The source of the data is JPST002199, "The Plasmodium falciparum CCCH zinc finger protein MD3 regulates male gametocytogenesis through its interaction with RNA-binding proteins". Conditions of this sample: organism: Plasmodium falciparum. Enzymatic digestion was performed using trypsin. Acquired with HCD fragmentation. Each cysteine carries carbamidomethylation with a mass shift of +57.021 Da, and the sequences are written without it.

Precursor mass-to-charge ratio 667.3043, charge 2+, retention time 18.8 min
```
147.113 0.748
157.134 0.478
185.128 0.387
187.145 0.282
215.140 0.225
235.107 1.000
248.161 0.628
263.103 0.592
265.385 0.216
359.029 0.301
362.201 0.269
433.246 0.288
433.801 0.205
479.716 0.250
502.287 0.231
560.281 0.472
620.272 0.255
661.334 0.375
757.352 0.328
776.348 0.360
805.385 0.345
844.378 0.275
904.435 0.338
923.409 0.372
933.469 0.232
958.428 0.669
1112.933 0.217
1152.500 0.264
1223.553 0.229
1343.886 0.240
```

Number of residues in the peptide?
A total of 11 residues.

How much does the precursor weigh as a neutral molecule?
1332.594 Da. Working: subtract the proton mass 1.00728 from the m/z, then multiply by 2.

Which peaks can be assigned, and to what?
147.11 (y(1)), 248.16 (y(2)), 757.35 (y(6)), 844.38 (y(7)), 958.43 (y(8)), 479.72 (y(8)^2), 263.10 (b(2)), 235.11 (a(2))

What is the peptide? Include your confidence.
DFINSHENETK (prob. 99%)

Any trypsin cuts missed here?
No missed cleavages.

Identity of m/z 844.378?
The peak at m/z 844.378 is y(7): the last 7 residues (SHENETK), charge 1+.

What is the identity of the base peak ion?
It is a(2) at m/z 235.107: the first 2 residues (DF), charge 1+, minus CO.

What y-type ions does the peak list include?
y1, y2, y6, y7 and y8.